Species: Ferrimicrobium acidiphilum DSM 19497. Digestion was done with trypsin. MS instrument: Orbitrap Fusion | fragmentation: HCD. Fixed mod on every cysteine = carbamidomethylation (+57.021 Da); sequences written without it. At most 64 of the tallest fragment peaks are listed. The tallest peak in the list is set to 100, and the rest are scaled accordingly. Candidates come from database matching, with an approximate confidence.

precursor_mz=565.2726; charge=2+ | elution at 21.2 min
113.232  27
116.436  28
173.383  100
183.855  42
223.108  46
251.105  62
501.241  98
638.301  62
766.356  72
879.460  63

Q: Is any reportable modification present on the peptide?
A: No, nothing to report.

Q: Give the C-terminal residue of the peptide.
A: R, arginine.

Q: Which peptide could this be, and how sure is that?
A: SYLQHPNDR
P(correct): 99%

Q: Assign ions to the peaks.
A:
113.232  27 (unassigned)
116.436  28 (unassigned)
173.383  100 (unassigned)
183.855  42 (unassigned)
223.108  46 (a2)
251.105  62 (b2)
501.241  98 (y4)
638.301  62 (y5)
766.356  72 (y6)
879.460  63 (y7)

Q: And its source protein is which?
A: Menaquinol-cytochrome c reductase cytochrome c subunit (qcrC, A0A0D8FWD7), residues 243 to 251.

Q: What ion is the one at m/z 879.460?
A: The identity of the m/z 879.460 peak is y7: the last 7 residues (LQHPNDR), charge 1+.

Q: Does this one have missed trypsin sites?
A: The peptide contains none.